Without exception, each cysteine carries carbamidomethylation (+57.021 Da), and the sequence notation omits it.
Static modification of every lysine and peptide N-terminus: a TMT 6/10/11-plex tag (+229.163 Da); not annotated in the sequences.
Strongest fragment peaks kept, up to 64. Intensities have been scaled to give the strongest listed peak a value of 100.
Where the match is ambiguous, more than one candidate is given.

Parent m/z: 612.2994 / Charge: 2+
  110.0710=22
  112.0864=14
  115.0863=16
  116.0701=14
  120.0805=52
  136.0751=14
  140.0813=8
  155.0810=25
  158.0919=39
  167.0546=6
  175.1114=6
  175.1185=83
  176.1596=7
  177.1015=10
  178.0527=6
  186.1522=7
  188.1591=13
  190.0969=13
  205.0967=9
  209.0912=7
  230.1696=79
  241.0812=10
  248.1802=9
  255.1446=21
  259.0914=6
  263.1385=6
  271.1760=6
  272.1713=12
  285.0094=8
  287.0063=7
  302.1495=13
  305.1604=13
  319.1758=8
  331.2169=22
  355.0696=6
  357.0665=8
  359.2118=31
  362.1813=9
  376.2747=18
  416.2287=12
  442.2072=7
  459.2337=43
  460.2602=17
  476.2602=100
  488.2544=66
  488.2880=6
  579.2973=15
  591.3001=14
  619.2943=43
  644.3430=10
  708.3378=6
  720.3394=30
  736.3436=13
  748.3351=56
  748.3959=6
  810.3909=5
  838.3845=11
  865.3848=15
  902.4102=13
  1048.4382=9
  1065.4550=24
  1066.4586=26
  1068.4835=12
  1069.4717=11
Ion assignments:
mz,ion
175.12,y1
476.26,y4
736.34,y6
865.38,y7
359.21,b1
488.25,b2
619.29,b3
748.34,b4
902.41,b6
158.09,y1-NH3
305.16,y2-NH3
362.18,y3-NH3
459.23,y4-NH3
331.22,a1
460.26,a2
591.30,a3
720.34,a4
155.08,internal PG
177.10,internal GF-CO
205.10,internal GF
302.15,internal PGF
112.09,immonium R-NH3
120.08,immonium F
230.17,cleaved tag
Candidate sequences:
1. EEMEPGFR (99%)
Modified residues: only the fixed ones | Cleavages seen: 6 of 7 | Protein: Insulin-like growth factor 1 receptor (IGF1R, P08069) | Residues: 1268-1275 | Protein's organism: Homo sapiens | Precursor neutral mass: 1222.584 Da

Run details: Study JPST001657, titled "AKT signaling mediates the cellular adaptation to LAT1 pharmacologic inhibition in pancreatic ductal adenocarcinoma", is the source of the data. Source species: Homo sapiens. Conditions of this sample: strain: MIA PaCa-2; material: cells. Proteolytic enzyme: trypsin. Instrument of acquisition: Q Exactive.